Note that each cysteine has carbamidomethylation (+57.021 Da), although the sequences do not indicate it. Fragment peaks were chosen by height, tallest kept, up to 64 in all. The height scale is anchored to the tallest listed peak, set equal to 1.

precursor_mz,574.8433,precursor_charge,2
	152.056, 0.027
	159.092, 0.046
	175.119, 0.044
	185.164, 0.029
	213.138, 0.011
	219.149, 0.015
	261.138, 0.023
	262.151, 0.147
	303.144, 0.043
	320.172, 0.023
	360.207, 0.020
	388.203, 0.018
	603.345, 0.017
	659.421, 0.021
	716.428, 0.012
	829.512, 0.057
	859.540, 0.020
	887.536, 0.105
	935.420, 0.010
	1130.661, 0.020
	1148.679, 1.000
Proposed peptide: YRLILVESR
ID confidence: 99%
Mods: none
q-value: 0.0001
Source protein: Small ribosomal subunit protein uS15 (rps-13, P51404)
Taxon: Caenorhabditis elegans
Fragment annotation: 175.119 (y1), 262.151 (y2), 603.345 (y5), 716.428 (y6), 829.512 (y7), 320.172 (b2), 659.421 (b5), 887.536 (b7), 303.144 (b2-17), 859.540 (a7), 1148.679 (parent)

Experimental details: Sample organism: Caenorhabditis elegans. Whole-worm lysate pulldown with biotinylated modified RNA baits; TCEP reduction, iodoacetamide alkylation, Lys-C/trypsin digestion, C18 desalting; nano RP-LC (50 cm EASY-Spray C18, 4 h gradient) on Q Exactive, DDA top-15 HCD; MaxQuant, iBAQ. Digestion of the proteins employed trypsin. Spectrometer: Q Exactive. Processing: isotope clusters collapsed and converted to charge 1; other peaks left as measured.